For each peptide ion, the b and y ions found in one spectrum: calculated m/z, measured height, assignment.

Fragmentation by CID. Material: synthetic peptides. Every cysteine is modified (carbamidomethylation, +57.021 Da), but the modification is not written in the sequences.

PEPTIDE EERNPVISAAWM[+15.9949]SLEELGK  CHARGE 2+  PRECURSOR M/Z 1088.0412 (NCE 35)
529.237/125 "b4"|575.304/125 "y5"|700.835/125 "b12++"|725.358/125 "b6"|775.420/125 "y7"|838.442/437 "b7"|
865.414/125 "b15++"|880.948/125 "y16++"|922.455/312 "y8"|925.474/250 "b8"|929.936/250 "b16++"|958.999/250 "y17++"|
986.478/125 "b17++"|996.511/375 "b9"|1014.988/437 "b18++"|1023.520/999 "y18++"|1067.548/624 "b10"|1108.534/125 "y9"|
1179.571/125 "y10"|1250.609/187 "y11"|1253.627/250 "b11"|1337.641/375 "y12"|1400.663/187 "b12"|1450.725/187 "y13"|
1487.695/125 "b13"|1549.793/125 "y14"|1600.779/125 "b14"|1646.846/125 "y15"|1729.821/187 "b15"|1858.864/62 "b16"|
1971.948/125 "b17"

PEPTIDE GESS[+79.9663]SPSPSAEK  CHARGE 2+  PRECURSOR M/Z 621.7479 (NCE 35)
187.071/40 "b2"|274.103/70 "b3"|276.155/100 "y2"|347.193/110 "y3"|434.225/40 "y4"|441.102/30 "b4"|
485.200/40 "y9++"|528.716/380 "y10++"|531.277/579 "y5"|593.237/20 "y11++"|712.219/100 "b7"|715.362/999 "y7"|
802.394/220 "y8"|967.340/40 "b10"|969.392/70 "y9"|1056.425/190 "y10"|1096.383/60 "b11"

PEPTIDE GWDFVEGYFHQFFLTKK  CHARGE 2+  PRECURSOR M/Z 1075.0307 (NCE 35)
359.135/104 "b3"|376.255/75 "y3"|489.340/89 "y4"|506.203/60 "b4"|598.335/30 "y9++"|605.272/164 "b5"|
619.767/45 "b10++"|636.408/164 "y5"|679.866/45 "y10++"|708.377/149 "y11++"|734.314/134 "b6"|757.330/60 "b12++"|
772.898/119 "y12++"|783.476/253 "y6"|791.336/60 "b7"|822.433/239 "y13++"|830.865/119 "b13++"|887.407/179 "b14++"|
895.967/432 "y14++"|911.535/328 "y7"|937.930/209 "b15++"|953.480/522 "y15++"|954.399/164 "b8"|1001.978/194 "b16++"|
1046.520/298 "y16++"|1048.594/760 "y8"|1101.468/45 "b9"|1195.662/641 "y9"|1238.526/343 "b10"|1358.726/239 "y10"|
1366.585/253 "b11"|1415.747/999 "y11"|1513.654/268 "b12"|1544.790/641 "y12"|1643.858/179 "y13"|1660.722/224 "b13"|
1773.806/343 "b14"|1790.927/30 "y14"|1874.854/179 "b15"|1905.953/45 "y15"